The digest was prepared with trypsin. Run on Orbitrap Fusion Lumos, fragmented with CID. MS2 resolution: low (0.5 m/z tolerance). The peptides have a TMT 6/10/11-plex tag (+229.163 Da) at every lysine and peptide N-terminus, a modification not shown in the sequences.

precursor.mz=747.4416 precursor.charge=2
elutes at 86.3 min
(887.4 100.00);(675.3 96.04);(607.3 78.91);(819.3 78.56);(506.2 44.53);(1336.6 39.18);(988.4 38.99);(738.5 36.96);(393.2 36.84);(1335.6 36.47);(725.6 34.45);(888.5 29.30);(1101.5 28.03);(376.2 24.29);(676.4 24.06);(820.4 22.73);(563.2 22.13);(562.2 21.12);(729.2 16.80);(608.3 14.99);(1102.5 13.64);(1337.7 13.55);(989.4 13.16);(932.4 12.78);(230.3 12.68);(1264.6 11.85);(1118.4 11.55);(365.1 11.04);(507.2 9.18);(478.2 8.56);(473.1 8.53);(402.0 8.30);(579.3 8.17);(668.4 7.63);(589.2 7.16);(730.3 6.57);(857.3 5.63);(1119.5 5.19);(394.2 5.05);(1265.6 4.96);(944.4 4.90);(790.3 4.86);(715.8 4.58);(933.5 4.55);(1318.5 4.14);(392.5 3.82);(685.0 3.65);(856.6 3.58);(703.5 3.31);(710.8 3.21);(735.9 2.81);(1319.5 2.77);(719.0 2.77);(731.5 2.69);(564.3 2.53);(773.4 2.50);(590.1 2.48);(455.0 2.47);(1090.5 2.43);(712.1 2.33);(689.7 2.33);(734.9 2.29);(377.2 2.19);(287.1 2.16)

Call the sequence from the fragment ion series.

For the precursor at m/z 747.4416 in charge state 2+, the neutral mass is 1492.869 Da.

Reading the y ions from the C-terminus, with water plus a proton (19.018) as the start:
y1 376.2: +357.2 = K(+229.16)
y2 562.2: +186.0 = W
y3 675.3: +113.1 = L/I
y4 790.3: +115.0 = D
y5 887.4: +97.1 = P
y6 988.4: +101.0 = T
y7 1101.5: +113.1 = L/I
Whole peptide (MH+) minus the last y ion: 392.4 = Y with the terminal +229.16

b ladder, read from the N-terminal end, beginning with a proton (1.007):
b1 393.2: +392.2 = Y with the terminal +229.16
b2 506.2: +113.0 = L/I
b3 607.3: +101.1 = T
b5 819.3: +212.0 = possibly D + P, or L/I + V (order not shown)
b6 932.4: +113.1 = L/I
b7 1118.4: +186.0 = W
Gap between the last b ion and the whole peptide (MH+, less water): 357.5 = K(+229.16)

Peptide match YLTPDLWK; calc. mass 1492.870 Da. Caveat: nothing in these steps tells L from I.

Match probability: 99%
Ions assigned: a1 = 365.1 | y1 = 376.2 | y1 M+1 = 377.2 | b1 = 393.2 | b1 M+1 = 394.2 | a2 = 478.2 | b2 = 506.2 | b2 M+1 = 507.2 | y2 = 562.2 | a3 = 579.3 | b3-H2O = 589.2 | b3-H2O M+1 = 590.1 | b3 = 607.3 | b3 M+1 = 608.3 | y3 = 675.3 | y3 M+1 = 676.4 | precursor-H2O++ = 738.5 | y4-NH3 = 773.4 | y4 = 790.3 | b5 = 819.3 | b5 M+1 = 820.4 | y5 = 887.4 | y5 M+1 = 888.5 | b6 = 932.4 | b6 M+1 = 933.5 | y6 = 988.4 | y6 M+1 = 989.4 | a7 = 1090.5 | y7 = 1101.5 | y7 M+1 = 1102.5 | b7 = 1118.4 | b7 M+1 = 1119.5